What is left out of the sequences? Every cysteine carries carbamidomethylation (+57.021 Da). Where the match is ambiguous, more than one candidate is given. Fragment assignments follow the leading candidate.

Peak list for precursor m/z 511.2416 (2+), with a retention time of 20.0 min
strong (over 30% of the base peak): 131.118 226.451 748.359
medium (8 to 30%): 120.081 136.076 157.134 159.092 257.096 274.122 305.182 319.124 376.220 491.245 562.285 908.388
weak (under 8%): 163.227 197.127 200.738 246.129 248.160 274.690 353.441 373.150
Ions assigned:
* 248.160 = y2 +TK
* 305.182 = y3 +G
* 376.220 = y4 +A
* 491.245 = y5 +D
* 246.129 = y5 2+
* 562.285 = y6 +A
* 748.359 = y7 +W
* 908.388 = y8 +C
* 274.122 = b2 +LC
* 373.150 = internal WAD
* 159.092 = imm W
Peptide: LCWADAGTK
Confidence: 0.99
Competing matches: none found
Modifications: only the fixed ones; Monoisotopic mass: 1020.4699 Da; Precursor mass error: -1.2 ppm; Intensity explained: 44%; Bonds covered: 7 of 8; Protein match: Nidogen-2 (NID2, Q14112); Organism: Homo sapiens; Precursor neutral mass: 1020.469 Da; Stretches of unproven order: T8-K9

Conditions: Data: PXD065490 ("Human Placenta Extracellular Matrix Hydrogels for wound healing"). The sample is from Homo sapiens. Sample details: material: decellularized placental extracellular matrix. Peptides were produced with trypsin as the protease. The experiment used Orbitrap Exploris 480 as its mass spectrometer.